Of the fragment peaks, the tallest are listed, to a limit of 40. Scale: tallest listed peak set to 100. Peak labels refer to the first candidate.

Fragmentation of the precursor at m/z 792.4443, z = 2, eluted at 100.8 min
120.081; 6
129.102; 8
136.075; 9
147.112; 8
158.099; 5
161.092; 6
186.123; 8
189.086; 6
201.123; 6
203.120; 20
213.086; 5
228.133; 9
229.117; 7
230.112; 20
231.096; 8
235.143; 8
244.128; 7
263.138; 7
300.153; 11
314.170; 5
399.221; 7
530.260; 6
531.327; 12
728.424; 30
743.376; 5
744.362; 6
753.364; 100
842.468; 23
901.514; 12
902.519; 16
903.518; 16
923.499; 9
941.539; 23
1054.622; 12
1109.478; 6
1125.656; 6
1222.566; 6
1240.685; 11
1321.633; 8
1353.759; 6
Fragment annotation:
y_1: 147.112
y_7: 728.424
y_8: 842.468
y_9: 941.539
y_10: 1054.622
y_11: 1125.656
y_12: 1240.685
y_13: 1353.759
b_5: 530.260
y_1-H2O: 129.102
a_2: 203.120
internal-LDA: 300.153
internal-VLDA: 399.221
Best hit: MVLDALVNPNTGVLK 0.99
Matched intensity: 35%; Bond coverage: 8 of 14; Taxon: Blautia producta; Neutral mass: 1582.874 Da; Residues whose order the peaks leave open: M1-V2, P9-L14

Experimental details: Sample species: Blautia producta ATCC 27340 = DSM 2950. Sample conditions: strain: DSM 2950; genome: CP039126; material: cells; time: exponential phase; medium: YCFA; extract: low-molecular-weight fraction, basic depletion (ACN/TEAB). The peptides come from proteins digested with trypsin. The fragmentation method was HCD.